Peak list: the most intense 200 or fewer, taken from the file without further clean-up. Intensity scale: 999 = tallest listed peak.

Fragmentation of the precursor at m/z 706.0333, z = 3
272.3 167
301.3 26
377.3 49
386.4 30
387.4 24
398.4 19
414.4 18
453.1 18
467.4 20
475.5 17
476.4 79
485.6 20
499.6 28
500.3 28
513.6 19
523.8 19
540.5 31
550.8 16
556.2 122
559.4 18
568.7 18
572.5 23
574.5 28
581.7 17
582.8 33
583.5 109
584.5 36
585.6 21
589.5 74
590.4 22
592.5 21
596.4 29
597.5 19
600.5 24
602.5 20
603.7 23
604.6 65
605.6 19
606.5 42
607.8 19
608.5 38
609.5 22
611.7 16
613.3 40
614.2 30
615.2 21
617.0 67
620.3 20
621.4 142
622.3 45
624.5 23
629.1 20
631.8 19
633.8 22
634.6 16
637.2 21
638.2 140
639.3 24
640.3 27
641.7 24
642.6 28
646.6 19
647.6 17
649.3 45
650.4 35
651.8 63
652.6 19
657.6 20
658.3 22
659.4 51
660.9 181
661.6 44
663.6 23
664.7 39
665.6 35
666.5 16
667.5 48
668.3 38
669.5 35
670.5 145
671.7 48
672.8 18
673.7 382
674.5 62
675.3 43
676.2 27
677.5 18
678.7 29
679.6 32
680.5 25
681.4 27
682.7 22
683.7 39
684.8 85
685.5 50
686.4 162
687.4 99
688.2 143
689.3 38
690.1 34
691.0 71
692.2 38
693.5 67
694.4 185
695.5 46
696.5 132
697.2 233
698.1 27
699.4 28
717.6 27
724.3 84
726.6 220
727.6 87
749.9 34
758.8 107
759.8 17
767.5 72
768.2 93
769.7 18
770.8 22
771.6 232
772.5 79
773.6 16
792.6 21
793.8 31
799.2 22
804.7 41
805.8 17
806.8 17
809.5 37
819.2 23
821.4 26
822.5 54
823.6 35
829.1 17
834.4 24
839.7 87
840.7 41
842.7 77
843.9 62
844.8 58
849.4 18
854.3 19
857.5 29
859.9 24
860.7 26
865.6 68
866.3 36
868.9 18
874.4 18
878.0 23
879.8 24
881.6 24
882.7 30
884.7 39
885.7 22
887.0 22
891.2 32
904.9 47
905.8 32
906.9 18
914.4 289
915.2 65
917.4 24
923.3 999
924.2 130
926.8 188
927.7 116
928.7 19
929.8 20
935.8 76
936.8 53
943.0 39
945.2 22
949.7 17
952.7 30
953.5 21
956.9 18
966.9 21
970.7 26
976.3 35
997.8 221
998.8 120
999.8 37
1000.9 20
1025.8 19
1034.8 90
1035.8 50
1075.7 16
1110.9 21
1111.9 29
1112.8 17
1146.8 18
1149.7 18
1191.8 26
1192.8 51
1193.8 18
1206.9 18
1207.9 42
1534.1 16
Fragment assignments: 272.3 -> y2, 583.5 -> y5, 584.5 -> y5 13C, 608.5 -> b6, 638.2 -> b11++, 670.5 -> y6, 671.7 -> y6 13C, 673.7 -> b12++ or y12++, 724.3 -> b13++, 758.8 -> b14-H2O++, 771.6 -> b7 or y7, 884.7 -> b8, 885.7 -> b8 13C, 914.4 -> b17-H2O++, 923.3 -> b17++, 970.7 -> y9
Peptide matches:
* IAGRPLYLDM(+15.99)QATSPVDPR (confidence 0.99)
PTMs: oxidation on M10
Calculated mass: 2115.0783 Da
Backbone bonds with an ion: 7 of 18
Source protein: cysteine desulfurase (SELMODRAFT_105841, D8S0K7)
Precursor neutral mass: 2115.078 Da
Order not shown by the fragments: I1-L6, Y7-L8, D9-M10, A12-T13, P15-D17, P18-R19

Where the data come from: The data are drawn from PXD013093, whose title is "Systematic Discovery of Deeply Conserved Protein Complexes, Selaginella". The analysed material came from Selaginella moellendorffii. Experimental condition: run type: fraction series; material: green tissue; extract: native protein extract, size exclusion chromatography; fraction: SEC fraction 20. Proteins were digested with trypsin. MS/MS acquired on Orbitrap Fusion Lumos. Fragment m/z values are accurate only to about 0.5.